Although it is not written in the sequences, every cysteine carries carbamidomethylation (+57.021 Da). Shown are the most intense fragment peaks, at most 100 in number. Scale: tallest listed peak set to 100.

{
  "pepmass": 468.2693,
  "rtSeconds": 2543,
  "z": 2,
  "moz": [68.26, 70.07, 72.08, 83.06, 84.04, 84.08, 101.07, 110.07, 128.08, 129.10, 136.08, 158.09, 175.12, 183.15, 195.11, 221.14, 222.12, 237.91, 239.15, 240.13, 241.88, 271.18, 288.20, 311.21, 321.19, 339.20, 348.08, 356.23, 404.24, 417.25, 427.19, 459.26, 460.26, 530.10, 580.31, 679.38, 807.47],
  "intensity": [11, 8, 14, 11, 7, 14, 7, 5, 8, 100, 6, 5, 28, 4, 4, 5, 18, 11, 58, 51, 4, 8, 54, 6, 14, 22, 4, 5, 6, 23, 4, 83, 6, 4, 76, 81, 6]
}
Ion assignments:
- immonium V, 72.08
- immonium E-H2O, 84.04
- immonium K-NH3, 84.08
- a1, 101.07
- immonium Y, 136.08
- y1-NH3, 158.09
- y1, 175.12
- b2-H2O, 239.15
- b2-NH3, 240.13
- y2-NH3, 271.18
- y2, 288.20
- b3-NH3, 339.20
- b3, 356.23
- y6++, 404.24
- y3, 417.25
- parent-H2O++, 459.26
- y4, 580.31
- y5, 679.38
- y6, 807.47
Assignment: QKVYELR
Certainty: high, 99%
Alternatives: none close
Modifications: none
Calculated monoisotopic mass: 934.5236 Da
Error: +0.5 ppm
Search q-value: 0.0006
Order not fixed by the main ion series: none

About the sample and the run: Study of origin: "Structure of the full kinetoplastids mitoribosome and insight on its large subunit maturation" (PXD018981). The study covers Leishmania tarentolae and Trypanosoma cruzi cruzi. enzyme=trypsin. MS used: Q Exactive.